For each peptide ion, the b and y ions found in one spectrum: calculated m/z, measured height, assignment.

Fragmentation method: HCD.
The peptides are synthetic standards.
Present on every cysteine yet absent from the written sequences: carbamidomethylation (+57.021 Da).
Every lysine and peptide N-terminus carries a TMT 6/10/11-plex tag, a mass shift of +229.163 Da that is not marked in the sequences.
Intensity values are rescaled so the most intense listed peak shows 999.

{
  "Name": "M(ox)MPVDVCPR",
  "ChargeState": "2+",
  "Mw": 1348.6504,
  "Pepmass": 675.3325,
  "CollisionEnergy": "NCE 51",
  "data": {"175.119": [280, "y1+"], "272.172": [370, "y2+"], "377.206": [130, "b1+"], "432.202": [120, "y3+"], "508.246": [70, "b2+"], "531.271": [999, "y4+"], "646.298": [70, "y5+"], "745.366": [40, "y6+"], "819.394": [20, "b5+"], "842.419": [160, "y7+"], "973.459": [50, "y8+"]}
}

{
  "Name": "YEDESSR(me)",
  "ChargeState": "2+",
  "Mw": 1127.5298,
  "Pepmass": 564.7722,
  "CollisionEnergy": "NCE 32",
  "data": {"189.135": [569, "y1+"], "363.199": [360, "y3+"], "393.234": [240, "b1+"], "492.241": [909, "y4+"], "522.276": [180, "b2+"], "607.268": [210, "y5+"], "637.303": [999, "b3+"], "736.311": [170, "y6+"], "766.346": [370, "b4+"], "853.378": [270, "b5+"], "940.410": [290, "b6+"]}
}

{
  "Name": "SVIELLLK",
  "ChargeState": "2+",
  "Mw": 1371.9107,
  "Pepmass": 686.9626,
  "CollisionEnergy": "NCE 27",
  "data": {"317.202": [220, "b1+"], "376.276": [999, "y1+"], "416.271": [310, "b2+"], "489.360": [909, "y2+"], "529.355": [260, "b3+"], "602.444": [589, "y3+"], "658.397": [370, "b4+"], "715.528": [300, "y4+"], "771.481": [280, "b5+"], "844.570": [170, "y5+"], "884.565": [340, "b6+"], "957.655": [180, "y6+"], "997.649": [230, "b7+"], "1056.723": [130, "y7+"]}
}

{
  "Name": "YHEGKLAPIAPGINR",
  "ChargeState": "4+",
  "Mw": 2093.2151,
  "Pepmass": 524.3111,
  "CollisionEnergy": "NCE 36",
  "data": {"175.119": [100, "y1+"], "265.650": [100, "b2++"], "278.664": [470, "y5++"], "289.162": [40, "y2+"], "314.182": [20, "y6++"], "330.171": [90, "b3++"], "358.543": [619, "b5+++"], "358.682": [150, "b4++"], "393.234": [80, "b1+"], "396.238": [699, "b6+++"], "402.246": [50, "y3+"], "419.251": [30, "y8++"], "419.917": [759, "b7+++"], "452.268": [130, "b8+++"], "459.267": [370, "y4+"], "489.962": [20, "b9+++"], "530.292": [130, "b2+"], "537.311": [260, "b5++"], "556.320": [999, "y5+"], "593.853": [290, "b6++"], "627.357": [310, "y6+"], "629.371": [799, "b7++"], "659.335": [20, "b3+"], "677.898": [80, "b8++"], "718.451": [10, "y12++"], "734.440": [180, "b9++"], "740.441": [80, "y7+"], "769.958": [90, "b10++"], "837.494": [260, "y8+"], "908.531": [20, "y9+"]}
}

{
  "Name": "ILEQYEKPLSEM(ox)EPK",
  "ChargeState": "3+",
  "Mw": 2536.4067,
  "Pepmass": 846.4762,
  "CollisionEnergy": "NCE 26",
  "data": {"343.254": [400, "b1+"], "376.276": [133, "y1+"], "456.338": [200, "b2+"], "473.328": [799, "y2+"], "585.381": [266, "b3+"], "588.313": [133, "y8++"], "602.371": [67, "y3+"], "681.905": [999, "b7++"], "713.440": [133, "b4+"], "749.406": [133, "y4+"], "766.942": [333, "y9++"], "786.974": [333, "b9++"], "830.490": [200, "b10++"], "831.463": [200, "y10++"], "876.503": [67, "b5+"], "878.449": [67, "y5+"], "895.011": [466, "b11++"], "912.995": [133, "y11++"], "965.481": [200, "y6+"], "968.529": [133, "b12++"], "977.024": [200, "y12++"], "1005.545": [200, "b6+"], "1033.050": [599, "b13++"], "1041.545": [200, "y13++"], "1098.087": [266, "y14++"], "1175.618": [266, "y8+"], "1362.803": [67, "b7+"], "1532.876": [67, "y9+"]}
}

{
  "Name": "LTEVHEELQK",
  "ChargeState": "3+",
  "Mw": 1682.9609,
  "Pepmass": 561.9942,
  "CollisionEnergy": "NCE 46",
  "data": {"343.254": [170, "b1+"], "376.276": [240, "y1+"], "405.240": [120, "b5++"], "444.302": [190, "b2+"], "469.761": [60, "b6++"], "504.334": [180, "y2+"], "534.282": [20, "b7++"], "573.345": [999, "b3+"], "617.418": [100, "y3+"], "672.413": [529, "b4+"], "746.461": [80, "y4+"], "809.472": [20, "b5+"], "875.504": [60, "y5+"]}
}

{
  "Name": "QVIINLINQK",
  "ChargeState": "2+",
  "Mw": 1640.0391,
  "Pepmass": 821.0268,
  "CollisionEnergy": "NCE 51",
  "data": {"358.229": [999, "b1+"], "376.276": [90, "y1+"], "457.297": [559, "b2+"], "504.334": [40, "y2+"], "570.381": [280, "b3+"], "618.377": [40, "y3+"], "683.465": [80, "b4+"], "797.508": [80, "b5+"]}
}

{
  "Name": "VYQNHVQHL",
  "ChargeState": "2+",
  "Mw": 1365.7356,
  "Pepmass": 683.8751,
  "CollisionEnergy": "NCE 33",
  "data": {"269.161": [999, "y2+"], "329.239": [140, "b1+"], "397.219": [230, "y3+"], "436.235": [629, "b5++"], "485.769": [300, "b6++"], "492.302": [70, "b2+"], "496.288": [90, "y4+"], "549.798": [819, "b7++"], "618.328": [490, "b8++"], "620.361": [110, "b3+"], "633.347": [60, "y5+"], "734.403": [340, "b4+"], "747.390": [20, "y6+"], "871.462": [599, "b5+"], "970.531": [480, "b6+"], "1038.512": [50, "y8+"], "1098.589": [440, "b7+"]}
}

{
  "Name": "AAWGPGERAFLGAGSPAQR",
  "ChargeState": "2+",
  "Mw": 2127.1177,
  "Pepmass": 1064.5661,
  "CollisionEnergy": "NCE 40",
  "data": {"175.119": [829, "y1+"], "301.207": [809, "b1+"], "303.178": [80, "y2+"], "372.244": [999, "b2+"], "471.267": [280, "y4+"], "558.324": [460, "b3+"], "615.345": [450, "b4+"], "615.839": [50, "y12++"], "680.360": [40, "y13++"], "686.358": [80, "y7+"], "721.891": [30, "b12++"], "743.379": [230, "y8+"], "757.409": [120, "b13++"], "769.419": [80, "b6+"], "785.920": [100, "b14++"], "829.436": [90, "b15++"], "856.464": [140, "y9+"], "877.962": [40, "b16++"], "878.948": [40, "y17++"], "898.462": [130, "b7+"], "914.466": [40, "y18++"], "977.510": [70, "b18++"], "1003.532": [130, "y10+"], "1054.563": [80, "b8+"], "1074.569": [180, "y11+"], "1125.600": [40, "b9+"]}
}

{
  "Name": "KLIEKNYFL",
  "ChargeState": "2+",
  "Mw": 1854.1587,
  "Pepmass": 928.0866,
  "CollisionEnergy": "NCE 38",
  "data": {"587.428": [769, "b1+"], "650.452": [410, "b5++"], "700.512": [450, "b2+"], "707.473": [999, "b6++"], "789.005": [669, "b7++"], "813.596": [400, "b3+"], "862.539": [430, "b8++"], "913.534": [310, "y5+"], "942.639": [480, "b4+"], "1042.577": [220, "y6+"], "1155.661": [170, "y7+"], "1268.745": [190, "y8+"]}
}